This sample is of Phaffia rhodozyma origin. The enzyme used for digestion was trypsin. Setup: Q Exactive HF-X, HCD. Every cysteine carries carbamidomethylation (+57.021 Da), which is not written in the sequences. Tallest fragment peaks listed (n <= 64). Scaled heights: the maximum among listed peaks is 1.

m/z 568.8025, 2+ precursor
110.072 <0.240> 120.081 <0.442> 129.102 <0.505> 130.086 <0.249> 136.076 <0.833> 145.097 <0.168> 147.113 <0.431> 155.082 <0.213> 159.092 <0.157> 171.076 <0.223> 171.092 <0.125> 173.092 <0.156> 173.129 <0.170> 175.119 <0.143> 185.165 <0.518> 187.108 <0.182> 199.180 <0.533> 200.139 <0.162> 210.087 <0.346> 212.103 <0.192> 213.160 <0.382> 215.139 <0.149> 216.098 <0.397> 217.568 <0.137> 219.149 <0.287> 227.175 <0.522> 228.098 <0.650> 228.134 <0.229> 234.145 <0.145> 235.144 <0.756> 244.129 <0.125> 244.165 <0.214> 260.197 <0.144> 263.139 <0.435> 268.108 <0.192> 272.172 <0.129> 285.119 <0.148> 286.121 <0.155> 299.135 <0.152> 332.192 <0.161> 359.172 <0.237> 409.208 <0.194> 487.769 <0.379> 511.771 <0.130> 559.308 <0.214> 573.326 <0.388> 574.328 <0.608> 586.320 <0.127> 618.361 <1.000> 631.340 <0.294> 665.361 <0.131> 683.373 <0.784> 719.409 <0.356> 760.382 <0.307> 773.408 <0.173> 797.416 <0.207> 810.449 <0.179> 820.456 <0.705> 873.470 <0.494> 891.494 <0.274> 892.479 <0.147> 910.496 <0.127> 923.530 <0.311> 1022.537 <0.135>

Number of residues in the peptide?
Residue count: 11.

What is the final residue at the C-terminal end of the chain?
Lysine (K).

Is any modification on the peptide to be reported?
None to report.

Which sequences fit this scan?
- GSTATTPNFLK 0.99

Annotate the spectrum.
618.361 y5
820.456 y7
228.098 b3-18
129.102 y1-18
120.081 imm. F
147.113 y1
487.769 y9-18^2+
719.409 y6
891.494 y8
130.086 y1-17
359.172 internal-PNF
299.135 b4-18
260.197 y2

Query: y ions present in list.
y1, y2, y5, y6, y7 and y8.

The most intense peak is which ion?
The peak at m/z 618.361 is the ion y5, which here means the last 5 residues (PNFLK), charge 1+.